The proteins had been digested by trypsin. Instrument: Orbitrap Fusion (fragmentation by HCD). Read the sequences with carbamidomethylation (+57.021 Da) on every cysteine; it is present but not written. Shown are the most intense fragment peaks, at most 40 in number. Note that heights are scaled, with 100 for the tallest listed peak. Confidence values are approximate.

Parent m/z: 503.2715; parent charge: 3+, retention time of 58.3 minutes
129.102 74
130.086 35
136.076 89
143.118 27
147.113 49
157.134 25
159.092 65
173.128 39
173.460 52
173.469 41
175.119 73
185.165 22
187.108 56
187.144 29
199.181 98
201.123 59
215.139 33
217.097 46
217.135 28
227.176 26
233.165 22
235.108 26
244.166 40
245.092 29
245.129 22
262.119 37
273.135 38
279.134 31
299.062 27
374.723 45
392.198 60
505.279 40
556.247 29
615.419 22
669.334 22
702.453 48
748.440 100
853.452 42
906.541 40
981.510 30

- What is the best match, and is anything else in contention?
  1. IINWQALIHEDR 99%

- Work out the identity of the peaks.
  159.092 imm. W, 175.119 y1, 199.181 a2, 227.176 b2, 556.247 y4, 669.334 y5, 853.452 y7, 981.510 y8

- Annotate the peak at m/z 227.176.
  The peak at m/z 227.176 is the ion b2, which here means the first 2 residues (II), charge 1+.

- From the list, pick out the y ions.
  y1, y4, y5, y7 and y8.

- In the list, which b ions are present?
  b2.

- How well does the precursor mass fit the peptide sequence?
  Compared with the calculated m/z (503.2720), the error amounts to -1.1 ppm.